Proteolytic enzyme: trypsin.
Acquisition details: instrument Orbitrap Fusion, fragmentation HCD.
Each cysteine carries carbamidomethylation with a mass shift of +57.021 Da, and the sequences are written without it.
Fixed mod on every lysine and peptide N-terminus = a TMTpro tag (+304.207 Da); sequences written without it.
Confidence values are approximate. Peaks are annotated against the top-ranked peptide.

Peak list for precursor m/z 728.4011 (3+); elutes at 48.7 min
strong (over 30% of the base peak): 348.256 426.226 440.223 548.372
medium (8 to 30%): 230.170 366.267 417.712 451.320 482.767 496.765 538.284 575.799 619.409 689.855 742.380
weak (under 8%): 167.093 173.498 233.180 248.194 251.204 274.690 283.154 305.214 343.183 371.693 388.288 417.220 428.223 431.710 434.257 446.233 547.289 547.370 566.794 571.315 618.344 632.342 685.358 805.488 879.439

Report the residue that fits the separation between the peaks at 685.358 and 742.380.
Measured gap 57.022 versus residue mass 57.021: a match to glycine (G).

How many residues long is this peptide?
The peptide is 14 residues long.

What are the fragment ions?
y(2)++ (274.690); tag ion (305.214); b(3)++ (343.183); b(4)++ (371.693); b(5)-NH3++ (431.710); b(1)+ (434.257); b(5)++ (440.223); y(1)+ (451.320); b(6)++ (496.765); b(7)-H2O++ (538.284); b(7)++ (547.289); y(2)+ (548.372); b(8)-H2O++ (566.794); b(2)+ (571.315); b(8)++ (575.799); y(3)+ (619.409); b(9)++ (632.342); b(3)+ (685.358); b(10)++ (689.855); b(4)+ (742.380); y(4)+ (805.488); b(5)+ (879.439)

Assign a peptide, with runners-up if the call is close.
EHNGHITGIDWAPK, 99%

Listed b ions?
b1, b2, b3, b4, b5, b6, b7, b8, b9 and b10.

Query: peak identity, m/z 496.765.
The signal at m/z 496.765 corresponds to b(6)++, namely the first 6 residues (EHNGHI), charge 2+.

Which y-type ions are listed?
y1, y2, y3 and y4.

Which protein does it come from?
Actin-related protein 2/3 complex subunit 1A (Arpc1a, Q99PD4), residues 50 to 63.